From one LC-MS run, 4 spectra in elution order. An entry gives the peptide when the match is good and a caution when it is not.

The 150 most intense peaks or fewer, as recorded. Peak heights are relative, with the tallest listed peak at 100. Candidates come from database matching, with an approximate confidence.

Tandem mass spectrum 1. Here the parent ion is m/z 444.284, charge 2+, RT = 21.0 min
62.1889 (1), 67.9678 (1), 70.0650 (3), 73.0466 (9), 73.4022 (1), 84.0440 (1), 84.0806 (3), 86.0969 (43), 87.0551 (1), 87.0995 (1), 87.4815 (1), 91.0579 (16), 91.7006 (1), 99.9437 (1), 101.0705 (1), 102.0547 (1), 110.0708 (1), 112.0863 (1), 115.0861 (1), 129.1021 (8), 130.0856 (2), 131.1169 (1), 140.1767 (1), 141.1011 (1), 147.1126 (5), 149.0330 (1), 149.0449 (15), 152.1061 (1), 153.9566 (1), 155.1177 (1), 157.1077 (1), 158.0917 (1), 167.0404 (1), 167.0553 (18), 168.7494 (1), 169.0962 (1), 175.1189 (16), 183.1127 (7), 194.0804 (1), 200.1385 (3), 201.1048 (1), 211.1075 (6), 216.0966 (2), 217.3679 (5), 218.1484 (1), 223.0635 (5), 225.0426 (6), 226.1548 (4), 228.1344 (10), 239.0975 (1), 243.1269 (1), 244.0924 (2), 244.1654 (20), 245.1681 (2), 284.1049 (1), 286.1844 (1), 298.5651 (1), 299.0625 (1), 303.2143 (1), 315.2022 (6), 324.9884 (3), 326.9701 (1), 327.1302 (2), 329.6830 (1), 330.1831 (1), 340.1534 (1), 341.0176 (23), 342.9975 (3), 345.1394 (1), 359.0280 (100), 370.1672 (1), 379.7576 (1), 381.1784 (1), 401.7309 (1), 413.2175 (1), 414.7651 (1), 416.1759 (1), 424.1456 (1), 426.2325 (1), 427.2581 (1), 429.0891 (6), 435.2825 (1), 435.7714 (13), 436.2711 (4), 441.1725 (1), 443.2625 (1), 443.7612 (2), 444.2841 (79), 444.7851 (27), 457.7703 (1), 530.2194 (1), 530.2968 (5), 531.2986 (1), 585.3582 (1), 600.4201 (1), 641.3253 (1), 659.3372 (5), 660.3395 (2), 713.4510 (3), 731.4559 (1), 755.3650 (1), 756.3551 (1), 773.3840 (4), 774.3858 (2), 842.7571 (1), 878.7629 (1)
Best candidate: RMLAIKR, probability 75%; other, probability 25%
Ion assignments:
y1 175.1189
y2 303.2143
y5 600.4201
y6 731.4559
b5 585.3582
b6 713.4510
y1-18 157.1077
y1-17 158.0917
y2-17 286.1844
precursor-18(2+) 435.2825
precursor-17(2+) 435.7714
precursor(2+) 444.2841
K-17 immonium 84.0806
L/I immonium 86.0969
R-17 immonium 112.0863
L/I immonium+i 87.0995
precursor-17(2+)+i 436.2711
precursor(2+)+i 444.7851
Another precursor seems to contribute: LNESQAPK [z=2] - y1 147.1126, b2 228.1344, y2 244.1654, y3 315.2022, y4 443.2625, y5 530.2968, y6 659.3372, y7 773.3840

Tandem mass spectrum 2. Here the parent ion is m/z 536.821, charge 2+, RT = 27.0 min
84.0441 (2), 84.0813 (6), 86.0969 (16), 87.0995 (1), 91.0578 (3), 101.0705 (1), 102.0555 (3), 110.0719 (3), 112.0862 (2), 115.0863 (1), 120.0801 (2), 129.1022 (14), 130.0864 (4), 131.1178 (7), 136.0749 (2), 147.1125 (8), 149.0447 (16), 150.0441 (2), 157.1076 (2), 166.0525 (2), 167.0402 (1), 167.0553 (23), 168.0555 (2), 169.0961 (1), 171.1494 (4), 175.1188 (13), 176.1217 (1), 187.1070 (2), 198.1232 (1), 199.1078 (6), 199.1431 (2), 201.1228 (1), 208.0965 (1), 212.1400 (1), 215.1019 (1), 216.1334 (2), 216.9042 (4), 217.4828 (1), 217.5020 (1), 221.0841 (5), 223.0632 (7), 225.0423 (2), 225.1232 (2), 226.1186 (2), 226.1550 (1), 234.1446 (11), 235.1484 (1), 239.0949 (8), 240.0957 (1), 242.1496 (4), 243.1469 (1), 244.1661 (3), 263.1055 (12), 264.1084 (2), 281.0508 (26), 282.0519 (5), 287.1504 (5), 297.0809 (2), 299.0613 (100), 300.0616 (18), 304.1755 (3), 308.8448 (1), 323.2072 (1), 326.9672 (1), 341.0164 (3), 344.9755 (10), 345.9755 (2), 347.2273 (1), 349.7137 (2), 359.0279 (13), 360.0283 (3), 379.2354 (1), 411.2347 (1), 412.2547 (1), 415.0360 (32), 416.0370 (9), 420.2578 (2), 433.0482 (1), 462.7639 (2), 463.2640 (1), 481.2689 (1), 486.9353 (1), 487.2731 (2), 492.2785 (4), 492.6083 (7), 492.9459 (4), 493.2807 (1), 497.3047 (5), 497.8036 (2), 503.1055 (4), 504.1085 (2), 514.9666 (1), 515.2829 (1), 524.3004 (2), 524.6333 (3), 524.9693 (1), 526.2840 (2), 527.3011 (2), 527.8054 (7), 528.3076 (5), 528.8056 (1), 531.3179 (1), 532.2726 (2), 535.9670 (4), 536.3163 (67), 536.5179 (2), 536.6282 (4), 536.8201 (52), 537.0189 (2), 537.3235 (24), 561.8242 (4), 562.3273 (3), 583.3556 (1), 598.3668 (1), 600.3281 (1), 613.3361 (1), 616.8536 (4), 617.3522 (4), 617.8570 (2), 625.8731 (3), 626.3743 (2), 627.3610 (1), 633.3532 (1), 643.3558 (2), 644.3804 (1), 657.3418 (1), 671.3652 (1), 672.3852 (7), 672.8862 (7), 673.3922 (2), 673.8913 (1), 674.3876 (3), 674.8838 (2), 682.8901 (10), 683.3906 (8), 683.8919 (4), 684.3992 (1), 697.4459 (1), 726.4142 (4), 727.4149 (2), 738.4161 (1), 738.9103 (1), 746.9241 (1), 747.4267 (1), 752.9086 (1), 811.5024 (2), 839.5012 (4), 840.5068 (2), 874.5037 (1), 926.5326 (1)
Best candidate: VVERELISK, probability 90%
Ion assignments:
y1 147.1125
y2 234.1446
y3 347.2273
y7 874.5037
b2 199.1431
b5 613.3361
b6 726.4142
b7 839.5012
b7(2+) 420.2578
b8 926.5326
y1-18 129.1022
y1-17 130.0864
y2-18 216.1334
a2 171.1494
a7 811.5024
precursor(2+) 536.8201
E-18 immonium 84.0441
K-17 immonium 84.0813
L/I immonium 86.0969
E immonium 102.0555
R-17 immonium 112.0862
L/I immonium+i 87.0995
y2+i 235.1484
precursor(2+)+i 537.3235
b6+i 727.4149
b7+i 840.5068

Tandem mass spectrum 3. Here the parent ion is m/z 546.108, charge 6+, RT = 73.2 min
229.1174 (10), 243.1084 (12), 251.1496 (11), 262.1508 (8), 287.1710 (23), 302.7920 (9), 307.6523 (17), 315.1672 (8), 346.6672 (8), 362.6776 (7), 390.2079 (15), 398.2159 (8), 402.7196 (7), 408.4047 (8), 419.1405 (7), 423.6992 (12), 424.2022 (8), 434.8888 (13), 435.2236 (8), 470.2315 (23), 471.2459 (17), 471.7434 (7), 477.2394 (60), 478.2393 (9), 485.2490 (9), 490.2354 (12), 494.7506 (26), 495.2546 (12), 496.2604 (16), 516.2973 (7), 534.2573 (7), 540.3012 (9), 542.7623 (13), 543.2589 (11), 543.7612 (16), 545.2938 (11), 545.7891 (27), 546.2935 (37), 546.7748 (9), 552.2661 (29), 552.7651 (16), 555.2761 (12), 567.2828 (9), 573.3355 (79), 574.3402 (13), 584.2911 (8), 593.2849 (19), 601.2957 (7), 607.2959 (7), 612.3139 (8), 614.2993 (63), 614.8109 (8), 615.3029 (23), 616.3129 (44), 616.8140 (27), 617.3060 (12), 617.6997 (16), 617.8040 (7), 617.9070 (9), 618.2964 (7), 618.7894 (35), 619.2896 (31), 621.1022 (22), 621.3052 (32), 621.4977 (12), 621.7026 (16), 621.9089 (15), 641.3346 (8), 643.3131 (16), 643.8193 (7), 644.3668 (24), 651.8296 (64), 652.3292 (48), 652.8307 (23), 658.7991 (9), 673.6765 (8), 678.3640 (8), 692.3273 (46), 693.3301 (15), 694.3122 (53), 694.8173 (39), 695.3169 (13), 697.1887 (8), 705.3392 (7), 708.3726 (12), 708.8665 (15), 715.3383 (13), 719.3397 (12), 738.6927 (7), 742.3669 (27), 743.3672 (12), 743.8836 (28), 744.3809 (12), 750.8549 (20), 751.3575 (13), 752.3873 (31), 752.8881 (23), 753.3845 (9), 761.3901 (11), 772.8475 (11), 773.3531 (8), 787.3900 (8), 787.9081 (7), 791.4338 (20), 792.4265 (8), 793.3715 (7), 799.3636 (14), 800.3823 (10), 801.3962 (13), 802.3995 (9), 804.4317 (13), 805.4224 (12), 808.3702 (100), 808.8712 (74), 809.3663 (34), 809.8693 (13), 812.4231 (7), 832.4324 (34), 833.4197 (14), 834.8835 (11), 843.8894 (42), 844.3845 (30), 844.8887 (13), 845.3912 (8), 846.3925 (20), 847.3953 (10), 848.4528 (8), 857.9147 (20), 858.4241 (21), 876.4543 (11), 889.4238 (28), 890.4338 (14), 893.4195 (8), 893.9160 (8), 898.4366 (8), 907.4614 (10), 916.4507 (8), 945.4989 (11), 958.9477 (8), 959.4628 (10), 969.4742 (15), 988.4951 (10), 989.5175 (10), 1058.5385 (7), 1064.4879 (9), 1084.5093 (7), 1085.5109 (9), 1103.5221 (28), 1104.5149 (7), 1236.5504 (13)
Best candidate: AVADYVRNIHDTSDLDAIAKDVFQHSQSR, probability 90%
Ion assignments:
y2 262.1508
y3 390.2079
y4 477.2394
y5 614.2993
y5(2+) 307.6523
y6 742.3669
y7 889.4238
y8 988.4951
y8(2+) 494.7506
y9 1103.5221
y9(2+) 552.2661
y10(2+) 616.3129
y11(2+) 651.8296
y11(3+) 434.8888
y12(2+) 708.3726
y13(2+) 743.8836
y13(3+) 496.2604
y14(2+) 801.3962
b16(2+) 893.4195
y6-18(2+) 362.6776
y9-18 1085.5109
y11-17(2+) 643.3131
b6-18 601.2957
internal-AKD 315.1672
internal-DTSD 419.1405
y11(3+)+i 435.2236
y4+i 478.2393
y8(2+)+i 495.2546
y9(2+)+i 552.7651
y5+i 615.3029
y10(2+)+i 616.8140
y11-17(2+)+i 643.8193
y11(2+)+i 652.3292
y11(2+)+2i 652.8307
y6+i 743.3672
y13(2+)+i 744.3809
y7+i 890.4338
b16(2+)+i 893.9160

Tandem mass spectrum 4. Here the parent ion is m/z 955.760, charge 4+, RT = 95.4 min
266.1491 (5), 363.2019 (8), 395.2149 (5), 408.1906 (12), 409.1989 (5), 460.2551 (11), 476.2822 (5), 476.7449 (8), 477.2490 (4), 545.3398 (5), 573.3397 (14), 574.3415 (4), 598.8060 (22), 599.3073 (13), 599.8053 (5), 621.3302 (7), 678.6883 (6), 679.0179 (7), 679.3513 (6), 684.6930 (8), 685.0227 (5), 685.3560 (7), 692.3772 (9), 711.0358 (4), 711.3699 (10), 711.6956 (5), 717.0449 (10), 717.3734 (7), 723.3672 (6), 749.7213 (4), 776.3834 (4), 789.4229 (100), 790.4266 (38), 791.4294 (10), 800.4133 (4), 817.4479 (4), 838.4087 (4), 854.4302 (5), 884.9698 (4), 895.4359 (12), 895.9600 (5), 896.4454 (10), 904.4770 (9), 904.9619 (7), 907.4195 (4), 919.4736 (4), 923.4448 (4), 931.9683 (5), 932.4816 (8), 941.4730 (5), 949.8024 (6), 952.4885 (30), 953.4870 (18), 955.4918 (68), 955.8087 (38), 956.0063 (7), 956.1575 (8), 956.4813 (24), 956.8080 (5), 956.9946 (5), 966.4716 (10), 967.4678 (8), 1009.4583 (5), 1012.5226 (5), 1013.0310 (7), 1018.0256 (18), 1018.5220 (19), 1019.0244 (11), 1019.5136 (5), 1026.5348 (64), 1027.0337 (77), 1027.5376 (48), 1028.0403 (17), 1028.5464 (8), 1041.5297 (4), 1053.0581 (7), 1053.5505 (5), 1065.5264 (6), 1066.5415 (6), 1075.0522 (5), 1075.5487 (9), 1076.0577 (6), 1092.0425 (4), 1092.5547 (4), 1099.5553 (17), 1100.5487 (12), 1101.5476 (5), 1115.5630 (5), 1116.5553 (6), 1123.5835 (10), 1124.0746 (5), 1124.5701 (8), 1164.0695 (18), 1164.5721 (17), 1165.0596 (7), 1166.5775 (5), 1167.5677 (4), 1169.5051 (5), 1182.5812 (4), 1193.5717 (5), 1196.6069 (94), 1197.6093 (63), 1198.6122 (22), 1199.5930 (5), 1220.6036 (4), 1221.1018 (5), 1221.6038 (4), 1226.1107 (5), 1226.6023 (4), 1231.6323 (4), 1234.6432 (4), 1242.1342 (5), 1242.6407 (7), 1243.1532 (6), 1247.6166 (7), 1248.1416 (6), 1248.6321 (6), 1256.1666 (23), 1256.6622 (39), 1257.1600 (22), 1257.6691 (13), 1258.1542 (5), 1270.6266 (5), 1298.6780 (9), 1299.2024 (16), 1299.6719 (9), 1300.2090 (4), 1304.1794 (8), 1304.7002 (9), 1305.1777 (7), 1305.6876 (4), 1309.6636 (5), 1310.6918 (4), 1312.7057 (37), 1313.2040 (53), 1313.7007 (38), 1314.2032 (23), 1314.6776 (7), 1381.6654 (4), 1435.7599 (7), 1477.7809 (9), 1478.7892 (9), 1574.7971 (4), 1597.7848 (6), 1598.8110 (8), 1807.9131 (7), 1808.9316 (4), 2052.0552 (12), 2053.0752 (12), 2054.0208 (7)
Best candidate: QSILEGLSFSRQNHPLPFPPPPALPFYPASVYPR, probability 90%
Ion assignments:
y5 621.3302
y6 692.3772
y7 789.4229
y7(2+) 395.2149
y8 952.4885
y8(2+) 476.7449
y9 1099.5553
y10 1196.6069
y10(2+) 598.8060
y13 1477.7809
y16(2+) 884.9698
b14 1597.7848
b16 1807.9131
b16(2+) 904.4770
b18 2052.0552
b18(2+) 1026.5348
b18(3+) 684.6930
b19(2+) 1075.0522
b19(3+) 717.0449
b20(2+) 1123.5835
b23(2+) 1256.1666
b24(2+) 1312.7057
b16-17(2+) 895.9600
b18-17(2+) 1018.0256
b19-17(2+) 1066.5415
b24-17(2+) 1304.1794
internal-PPA 266.1491
internal-PPPA 363.2019
internal-PFY 408.1906
internal-PPPPA 460.2551
internal-PPPAL 476.2822
internal-PPPPAL 573.3397
y8(2+)+i 477.2490
internal-PPPPAL+i 574.3415
y10(2+)+i 599.3073
y10(2+)+2i 599.8053
b18(3+)+i 685.0227
b18(3+)+2i 685.3560
b19(3+)+i 717.3734
y7+i 790.4266
y7+2i 791.4294
y8+i 953.4870
b18-17(2+)+i 1018.5220
b18-17(2+)+2i 1019.0244
b18(2+)+i 1027.0337
b18(2+)+2i 1027.5376
b18(2+)+3i 1028.0403
b19(2+)+i 1075.5487
b19(2+)+2i 1076.0577
y10+i 1197.6093
y10+2i 1198.6122
b23(2+)+i 1256.6622
b23(2+)+2i 1257.1600
b23(2+)+3i 1257.6691
b24(2+)+i 1313.2040
b24(2+)+2i 1313.7007
b24(2+)+3i 1314.2032
y13+i 1478.7892
b16+i 1808.9316
b18+i 2053.0752

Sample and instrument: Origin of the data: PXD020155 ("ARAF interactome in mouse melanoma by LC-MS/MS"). The sample is from Mus musculus. Recorded for this sample: strain: NRAS-mutated mouse melanoma cells; material: cultured melanoma cells; medium: HAM F-12 with 10% fetal bovine serum; extract: anti-ARAF immunoprecipitation, on-bead tryptic digest. Proteolytic enzyme: trypsin. The fragmentation method was HCD, and the measurements were made on Q Exactive HF-X.